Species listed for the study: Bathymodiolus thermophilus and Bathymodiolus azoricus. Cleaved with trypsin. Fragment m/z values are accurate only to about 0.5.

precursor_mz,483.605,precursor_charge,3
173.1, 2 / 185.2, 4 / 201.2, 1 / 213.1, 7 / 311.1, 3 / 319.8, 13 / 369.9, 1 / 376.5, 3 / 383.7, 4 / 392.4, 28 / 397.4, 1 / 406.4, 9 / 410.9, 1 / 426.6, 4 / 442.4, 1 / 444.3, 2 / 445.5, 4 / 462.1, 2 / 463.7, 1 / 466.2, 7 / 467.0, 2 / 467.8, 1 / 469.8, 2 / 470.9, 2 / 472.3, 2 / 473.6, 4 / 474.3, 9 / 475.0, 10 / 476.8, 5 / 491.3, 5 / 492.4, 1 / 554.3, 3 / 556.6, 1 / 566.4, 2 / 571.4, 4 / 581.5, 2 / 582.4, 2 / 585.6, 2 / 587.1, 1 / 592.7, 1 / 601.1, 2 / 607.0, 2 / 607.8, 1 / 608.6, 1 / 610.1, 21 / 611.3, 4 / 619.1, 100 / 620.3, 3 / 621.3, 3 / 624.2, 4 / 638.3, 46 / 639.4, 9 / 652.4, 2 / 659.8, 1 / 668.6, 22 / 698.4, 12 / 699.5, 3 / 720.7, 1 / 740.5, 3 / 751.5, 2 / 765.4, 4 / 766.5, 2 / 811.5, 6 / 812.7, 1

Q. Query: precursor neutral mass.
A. 1447.793 Da, calculated as (m/z − 1.00728) × 3.

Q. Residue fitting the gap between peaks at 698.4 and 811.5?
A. Here the gap is 113.1, a match for leucine or isoleucine (L/I) with its residue mass of 113.1.

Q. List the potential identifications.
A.
1. IVEKDLIFNTEK (99%)

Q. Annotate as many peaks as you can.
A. 491.3 (y_4) | 638.3 (y_5) | 319.8 (y_5 2+) | 554.3 (y_9 2+) | 619.1 (y_10 2+) | 668.6 (y_11 2+) | 213.1 (b_2) | 698.4 (b_6) | 811.5 (b_7) | 406.4 (b_7 2+) | 474.3 (y_4-NH3) | 185.2 (a_2) | 492.4 (y_4 iso1) | 639.4 (y_5 iso1) | 699.5 (b_6 iso1) | 812.7 (b_7 iso1)

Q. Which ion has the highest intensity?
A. m/z 619.1 is identified as y_10 2+, representing the last 10 residues (EKDLIFNTEK), charge 2+.